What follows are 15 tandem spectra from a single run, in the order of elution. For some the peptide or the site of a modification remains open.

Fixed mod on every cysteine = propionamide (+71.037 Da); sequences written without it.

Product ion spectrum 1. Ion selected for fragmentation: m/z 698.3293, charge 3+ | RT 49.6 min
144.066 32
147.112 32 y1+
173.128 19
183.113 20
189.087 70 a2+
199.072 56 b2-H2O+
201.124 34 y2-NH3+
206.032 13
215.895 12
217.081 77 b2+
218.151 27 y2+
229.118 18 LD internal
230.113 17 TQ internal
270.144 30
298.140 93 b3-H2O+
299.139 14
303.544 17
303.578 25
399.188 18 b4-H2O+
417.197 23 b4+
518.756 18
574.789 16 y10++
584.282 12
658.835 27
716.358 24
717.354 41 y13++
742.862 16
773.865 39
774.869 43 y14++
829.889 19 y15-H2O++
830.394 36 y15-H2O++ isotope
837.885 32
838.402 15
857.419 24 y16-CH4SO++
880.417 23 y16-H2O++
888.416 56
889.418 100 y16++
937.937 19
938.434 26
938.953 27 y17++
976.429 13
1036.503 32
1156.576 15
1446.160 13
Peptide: DTVTQDN(deam)GIRPSSLDQM(ox)AK (confidence 0.75)
Observed mass: 2091.966 Da

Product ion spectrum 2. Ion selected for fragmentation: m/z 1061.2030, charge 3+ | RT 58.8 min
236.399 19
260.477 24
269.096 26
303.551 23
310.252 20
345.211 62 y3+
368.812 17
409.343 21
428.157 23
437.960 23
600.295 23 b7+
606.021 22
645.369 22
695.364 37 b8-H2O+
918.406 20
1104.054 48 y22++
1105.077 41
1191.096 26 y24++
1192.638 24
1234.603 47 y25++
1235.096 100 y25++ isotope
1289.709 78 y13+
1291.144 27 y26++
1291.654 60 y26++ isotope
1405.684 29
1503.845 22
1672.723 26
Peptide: GTAAADLLSSSPESQHGGPQPPGGGQPLLQPTK via the M+1 peak (confidence 0.60)
Observed mass: 3180.587 Da (M+1 peak)

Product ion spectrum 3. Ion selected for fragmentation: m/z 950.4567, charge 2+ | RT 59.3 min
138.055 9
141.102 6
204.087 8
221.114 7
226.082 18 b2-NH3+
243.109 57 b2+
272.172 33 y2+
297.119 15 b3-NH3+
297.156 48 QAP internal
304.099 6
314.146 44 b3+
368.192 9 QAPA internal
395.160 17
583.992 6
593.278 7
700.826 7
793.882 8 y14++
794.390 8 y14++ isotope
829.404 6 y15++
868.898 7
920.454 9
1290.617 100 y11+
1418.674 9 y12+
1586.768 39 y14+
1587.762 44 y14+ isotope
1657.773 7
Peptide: NQAPAQPASDMFQLEPR (confidence 0.90)
Calculated monoisotopic mass: 1898.8945 Da
Error: +2.3 ppm
Matched intensity: 82%
Taxon: Bos taurus
Observed mass: 1898.899 Da
Peptide ends: one end was not made by the enzyme
Order not shown by the fragments: N1-Q2, P4-A5, P7-E15, P16-R17

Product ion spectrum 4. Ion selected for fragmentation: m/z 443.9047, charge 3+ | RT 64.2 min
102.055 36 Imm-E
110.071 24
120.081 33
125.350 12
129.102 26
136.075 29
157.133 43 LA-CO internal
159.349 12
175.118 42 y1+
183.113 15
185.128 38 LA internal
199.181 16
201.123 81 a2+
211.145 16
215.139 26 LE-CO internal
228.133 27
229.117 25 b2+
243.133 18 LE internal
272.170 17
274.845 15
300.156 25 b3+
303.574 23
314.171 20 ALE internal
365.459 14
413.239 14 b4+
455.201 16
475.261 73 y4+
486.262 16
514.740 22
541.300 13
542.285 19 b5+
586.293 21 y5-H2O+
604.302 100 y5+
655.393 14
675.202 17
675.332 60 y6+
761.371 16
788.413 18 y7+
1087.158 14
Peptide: N(deam)LALELAESNVR (confidence 0.95)
Calculated monoisotopic mass: 1328.6936 Da
Error: -1.0 ppm
Matched intensity: 62%
Taxon: Bos taurus
Observed mass: 1328.692 Da
Order not shown by the fragments: N1-L2, S9-V11

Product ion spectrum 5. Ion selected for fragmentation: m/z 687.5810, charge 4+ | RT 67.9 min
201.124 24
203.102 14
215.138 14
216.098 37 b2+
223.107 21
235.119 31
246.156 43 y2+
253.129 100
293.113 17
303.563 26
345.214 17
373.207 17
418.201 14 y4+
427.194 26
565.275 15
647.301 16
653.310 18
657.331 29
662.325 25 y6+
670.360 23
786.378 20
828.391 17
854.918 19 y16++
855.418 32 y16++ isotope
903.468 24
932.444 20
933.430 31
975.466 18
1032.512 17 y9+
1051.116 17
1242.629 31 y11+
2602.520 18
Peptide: SQMEAAGFTISGANHPICPVMLGDAR via the M+3 peak (confidence 0.90)
Calculated monoisotopic mass: 2743.2880 Da
Matched intensity: 28%
Taxon: Bos taurus
Observed mass: 2746.295 Da (M+3 peak)
Order not shown by the fragments: S1-Q2, M3-I10, S11-H15, P16-I17, C18-V20, M21-L22, G23-D24, A25-R26

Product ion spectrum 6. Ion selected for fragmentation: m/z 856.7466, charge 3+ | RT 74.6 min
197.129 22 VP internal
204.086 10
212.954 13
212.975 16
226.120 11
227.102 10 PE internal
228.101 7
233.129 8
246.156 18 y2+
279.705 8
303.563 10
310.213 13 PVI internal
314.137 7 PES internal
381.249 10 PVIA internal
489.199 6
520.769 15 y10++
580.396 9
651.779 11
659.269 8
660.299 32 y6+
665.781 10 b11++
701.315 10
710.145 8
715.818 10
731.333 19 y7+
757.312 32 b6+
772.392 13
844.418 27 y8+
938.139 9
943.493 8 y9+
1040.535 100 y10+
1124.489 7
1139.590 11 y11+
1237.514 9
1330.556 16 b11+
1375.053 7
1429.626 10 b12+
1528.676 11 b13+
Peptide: FN(deam)DEHIPESPYVVPVIAPSDDAR (confidence 0.85)
Calculated monoisotopic mass: 2567.2180 Da
Error: -0.0 ppm
Matched intensity: 66%
Taxon: Bos taurus
Observed mass: 2567.218 Da
Order not shown by the fragments: F1-I6, P7-Y11, P18-D21, A22-R23

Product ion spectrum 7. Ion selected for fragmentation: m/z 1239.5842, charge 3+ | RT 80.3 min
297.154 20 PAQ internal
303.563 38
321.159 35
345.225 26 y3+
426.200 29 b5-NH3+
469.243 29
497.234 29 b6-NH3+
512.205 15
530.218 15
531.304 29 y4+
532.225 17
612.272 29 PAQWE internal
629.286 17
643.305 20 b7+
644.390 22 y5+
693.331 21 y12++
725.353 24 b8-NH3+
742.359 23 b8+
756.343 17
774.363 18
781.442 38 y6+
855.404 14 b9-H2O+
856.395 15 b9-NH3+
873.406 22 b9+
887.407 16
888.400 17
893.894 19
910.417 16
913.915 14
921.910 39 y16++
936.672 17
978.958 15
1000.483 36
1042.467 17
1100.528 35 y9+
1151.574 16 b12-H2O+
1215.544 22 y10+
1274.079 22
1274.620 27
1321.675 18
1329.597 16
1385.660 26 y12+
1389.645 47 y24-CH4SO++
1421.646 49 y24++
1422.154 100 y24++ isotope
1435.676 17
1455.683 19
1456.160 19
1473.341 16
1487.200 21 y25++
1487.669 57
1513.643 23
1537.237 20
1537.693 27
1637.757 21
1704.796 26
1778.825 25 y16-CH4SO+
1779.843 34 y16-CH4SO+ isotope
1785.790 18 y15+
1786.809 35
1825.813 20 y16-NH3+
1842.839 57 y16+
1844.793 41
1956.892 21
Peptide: IGGTNAEVMPAQWEFQIGPCEGIDM(ox)GDHLWVAR via the M+2 peak (confidence 0.50); or IGGTNAEVMPAQWEFQ(deam)IGPCEGIDM(ox)GDHLWVAR via the M+1 peak (confidence 0.30); or IGGTNAEVMPAQ(deam)WEFQIGPCEGIDM(ox)GDHLWVAR via the M+1 peak (confidence 0.05)
Taxon: Bos taurus
Observed mass: 3715.731 Da (M+2 peak)

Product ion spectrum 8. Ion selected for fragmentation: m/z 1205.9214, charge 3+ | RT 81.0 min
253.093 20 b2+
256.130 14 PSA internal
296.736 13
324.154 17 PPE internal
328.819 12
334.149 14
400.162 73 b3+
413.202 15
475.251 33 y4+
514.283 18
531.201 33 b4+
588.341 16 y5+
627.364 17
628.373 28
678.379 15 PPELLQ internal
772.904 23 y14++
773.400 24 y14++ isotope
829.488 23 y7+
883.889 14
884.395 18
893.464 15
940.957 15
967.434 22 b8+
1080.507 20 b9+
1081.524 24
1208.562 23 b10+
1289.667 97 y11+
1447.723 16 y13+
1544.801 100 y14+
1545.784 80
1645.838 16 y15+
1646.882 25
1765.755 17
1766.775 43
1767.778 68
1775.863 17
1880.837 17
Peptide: DHFMPPELLQSQSDTLETPSAPESFIQINVDK via the M+2 peak (confidence 0.90)
Calculated monoisotopic mass: 3612.7294 Da
Matched intensity: 56%
Taxon: Bos taurus
Observed mass: 3614.742 Da (M+2 peak)
Order not shown by the fragments: D1-H2, P5-L8, S11-E17, S20-A21, P22-F25, I26-Q27, N29-K32

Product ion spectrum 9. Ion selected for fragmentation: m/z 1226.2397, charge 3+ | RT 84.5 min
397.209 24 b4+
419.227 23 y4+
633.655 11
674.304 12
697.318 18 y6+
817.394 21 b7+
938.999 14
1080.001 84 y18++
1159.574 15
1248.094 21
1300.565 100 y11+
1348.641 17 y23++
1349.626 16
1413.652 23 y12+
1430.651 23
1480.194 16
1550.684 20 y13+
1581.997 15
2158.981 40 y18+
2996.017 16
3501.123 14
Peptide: GPLECFVYTTATYPPEWVHLPYLDDYDSQGK via the M+1 peak (confidence 0.90)
Calculated monoisotopic mass: 3674.6916 Da
Matched intensity: 68%
Taxon: Bos taurus
Observed mass: 3675.697 Da (M+1 peak)
Order not shown by the fragments: G1-E4, C5-V7, T9-Y13, P14-V18, P21-D25, Y26-D27, S28-K31

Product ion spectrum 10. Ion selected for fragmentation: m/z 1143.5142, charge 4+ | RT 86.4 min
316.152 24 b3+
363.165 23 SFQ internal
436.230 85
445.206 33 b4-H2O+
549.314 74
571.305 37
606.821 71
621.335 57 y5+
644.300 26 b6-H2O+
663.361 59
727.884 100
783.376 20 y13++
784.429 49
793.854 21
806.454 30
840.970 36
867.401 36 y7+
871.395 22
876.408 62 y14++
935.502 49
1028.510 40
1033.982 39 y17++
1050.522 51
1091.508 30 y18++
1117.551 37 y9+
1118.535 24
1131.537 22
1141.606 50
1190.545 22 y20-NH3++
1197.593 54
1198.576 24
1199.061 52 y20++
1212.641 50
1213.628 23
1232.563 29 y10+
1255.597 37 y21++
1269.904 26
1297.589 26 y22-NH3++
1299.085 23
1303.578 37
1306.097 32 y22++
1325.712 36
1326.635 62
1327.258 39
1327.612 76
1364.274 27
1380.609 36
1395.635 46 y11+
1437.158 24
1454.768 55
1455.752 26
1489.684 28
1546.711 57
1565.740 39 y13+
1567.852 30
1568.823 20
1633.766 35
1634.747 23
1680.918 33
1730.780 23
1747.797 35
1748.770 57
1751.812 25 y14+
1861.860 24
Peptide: EVSFQATGESDWKDTNYTLNTDSLDWGLYDHLMDFLADR via the M+2 peak (confidence 0.40); or EVSFQATGESDWKDTN(deam)YTLNTDSLDWGLYDHLMDFLADR via the M+1 peak (confidence 0.40)
Taxon: Bos taurus
Observed mass: 4570.028 Da (M+2 peak)

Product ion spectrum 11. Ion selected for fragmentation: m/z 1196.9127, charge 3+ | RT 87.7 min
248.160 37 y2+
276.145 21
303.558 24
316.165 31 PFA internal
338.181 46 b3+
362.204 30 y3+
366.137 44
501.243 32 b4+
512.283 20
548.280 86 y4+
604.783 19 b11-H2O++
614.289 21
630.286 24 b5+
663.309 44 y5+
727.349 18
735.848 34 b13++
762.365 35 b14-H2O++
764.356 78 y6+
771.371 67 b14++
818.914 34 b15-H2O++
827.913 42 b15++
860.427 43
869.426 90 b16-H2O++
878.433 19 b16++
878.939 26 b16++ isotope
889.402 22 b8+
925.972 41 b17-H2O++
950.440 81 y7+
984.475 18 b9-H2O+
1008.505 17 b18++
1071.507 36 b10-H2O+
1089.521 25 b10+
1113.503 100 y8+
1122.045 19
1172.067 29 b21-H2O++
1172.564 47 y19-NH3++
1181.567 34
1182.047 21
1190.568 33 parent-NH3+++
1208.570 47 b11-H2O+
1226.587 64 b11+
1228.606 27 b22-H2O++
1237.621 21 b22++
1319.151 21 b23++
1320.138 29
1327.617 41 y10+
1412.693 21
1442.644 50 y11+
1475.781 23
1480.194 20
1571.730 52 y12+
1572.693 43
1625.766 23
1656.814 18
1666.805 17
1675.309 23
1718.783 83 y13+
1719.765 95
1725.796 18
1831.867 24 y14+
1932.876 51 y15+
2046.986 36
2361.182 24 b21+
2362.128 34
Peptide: HTVYETGTLSHPFAITIFEDTIYWTDWNTK via the M+2 peak (confidence 0.99)
Calculated monoisotopic mass: 3585.7093 Da
Matched intensity: 72%
Taxon: Bos taurus
Observed mass: 3587.716 Da (M+2 peak)
Order not shown by the fragments: H1-V3, T6-T8, L9-S10, P12-F13, T29-K30

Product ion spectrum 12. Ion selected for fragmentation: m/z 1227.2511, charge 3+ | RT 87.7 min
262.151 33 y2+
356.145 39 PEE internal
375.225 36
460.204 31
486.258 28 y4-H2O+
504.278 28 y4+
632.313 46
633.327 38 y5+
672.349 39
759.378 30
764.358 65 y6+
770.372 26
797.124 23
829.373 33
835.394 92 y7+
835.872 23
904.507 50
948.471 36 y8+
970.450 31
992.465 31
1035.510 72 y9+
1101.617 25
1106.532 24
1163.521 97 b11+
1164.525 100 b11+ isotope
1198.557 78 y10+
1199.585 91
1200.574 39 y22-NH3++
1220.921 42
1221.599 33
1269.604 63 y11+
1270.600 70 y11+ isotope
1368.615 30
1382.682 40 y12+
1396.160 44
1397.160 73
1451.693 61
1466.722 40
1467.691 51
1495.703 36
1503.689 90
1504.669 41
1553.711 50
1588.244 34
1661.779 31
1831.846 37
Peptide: MGELGLM(ox)AMNVPEELSGAGLDYLAYSIAMEEISR via the M+3 peak (confidence 0.45); or MGELGLMAM(ox)NVPEELSGAGLDYLAYSIAMEEISR via the M+3 peak (confidence 0.35); or M(ox)GELGLMAMNVPEELSGAGLDYLAYSIAMEEISR via the M+3 peak (confidence 0.05)
Taxon: Bos taurus
Observed mass: 3678.731 Da (M+3 peak)

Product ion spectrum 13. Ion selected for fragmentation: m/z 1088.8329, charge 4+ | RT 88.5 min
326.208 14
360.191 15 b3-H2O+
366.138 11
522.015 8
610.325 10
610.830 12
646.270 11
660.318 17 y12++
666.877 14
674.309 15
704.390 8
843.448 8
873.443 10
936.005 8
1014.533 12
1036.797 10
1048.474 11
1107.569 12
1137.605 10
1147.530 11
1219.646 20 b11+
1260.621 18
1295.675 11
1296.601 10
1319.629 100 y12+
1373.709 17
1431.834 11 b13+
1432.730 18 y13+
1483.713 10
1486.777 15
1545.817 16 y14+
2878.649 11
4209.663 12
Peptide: ITYIGEISTQILVLPYVGQELNM(ox)VILLPSESTDLNTVEK via the M+3 peak (confidence 0.45); or ITYIGEISTQILVLPYVGQELN(deam)M(ox)VILLPSESTDLNTVEK via the M+2 peak (confidence 0.10)
Observed mass: 4351.302 Da (M+3 peak)

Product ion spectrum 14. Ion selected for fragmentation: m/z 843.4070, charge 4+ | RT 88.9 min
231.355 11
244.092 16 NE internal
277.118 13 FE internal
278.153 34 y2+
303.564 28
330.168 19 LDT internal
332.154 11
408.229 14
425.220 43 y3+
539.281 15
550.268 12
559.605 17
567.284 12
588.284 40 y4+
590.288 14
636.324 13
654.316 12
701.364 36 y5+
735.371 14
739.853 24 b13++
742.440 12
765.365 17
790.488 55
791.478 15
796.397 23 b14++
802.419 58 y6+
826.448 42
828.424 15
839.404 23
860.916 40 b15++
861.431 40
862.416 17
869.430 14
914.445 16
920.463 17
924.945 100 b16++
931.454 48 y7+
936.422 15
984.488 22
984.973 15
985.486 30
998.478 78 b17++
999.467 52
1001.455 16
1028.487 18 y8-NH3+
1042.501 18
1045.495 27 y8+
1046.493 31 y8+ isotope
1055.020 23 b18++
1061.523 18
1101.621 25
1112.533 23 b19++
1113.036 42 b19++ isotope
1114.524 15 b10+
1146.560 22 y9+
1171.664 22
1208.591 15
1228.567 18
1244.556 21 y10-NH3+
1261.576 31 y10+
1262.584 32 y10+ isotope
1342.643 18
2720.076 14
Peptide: ATFEEASHQLINHIEQFLDTNETLYFMK via the M+1 peak (confidence 0.99)
Calculated monoisotopic mass: 3368.6023 Da
Matched intensity: 53%
Taxon: Bos taurus
Observed mass: 3369.599 Da (M+1 peak)
Order not shown by the fragments: A1-L10, I11-H13, M27-K28

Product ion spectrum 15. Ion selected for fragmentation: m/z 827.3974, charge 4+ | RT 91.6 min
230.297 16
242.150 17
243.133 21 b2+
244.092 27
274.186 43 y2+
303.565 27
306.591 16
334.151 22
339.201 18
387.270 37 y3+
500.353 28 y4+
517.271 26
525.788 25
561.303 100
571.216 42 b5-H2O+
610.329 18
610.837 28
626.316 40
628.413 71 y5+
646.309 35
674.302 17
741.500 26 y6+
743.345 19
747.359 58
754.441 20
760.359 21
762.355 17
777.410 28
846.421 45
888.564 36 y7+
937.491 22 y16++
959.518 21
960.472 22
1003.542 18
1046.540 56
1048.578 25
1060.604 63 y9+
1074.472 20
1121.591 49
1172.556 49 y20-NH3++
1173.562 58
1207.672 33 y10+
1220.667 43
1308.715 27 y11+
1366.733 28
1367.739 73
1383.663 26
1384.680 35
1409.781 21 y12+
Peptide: ELCDGLELENEDVYMATTFGDFIQLLVR via the M+2 peak (confidence 0.50); or ELCDGLELEN(deam)EDVYMATTFGDFIQLLVR via the M+1 peak (confidence 0.40)
Taxon: Bos taurus
Observed mass: 3305.560 Da (M+2 peak)

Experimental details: Sample source (organism): Bos taurus. The sample: strain: German Holstein; material: kidney cortex and medulla; medium: total mixed ration, 15% crude protein. The digestion used trypsin. The peptides were measured on Q Exactive HF.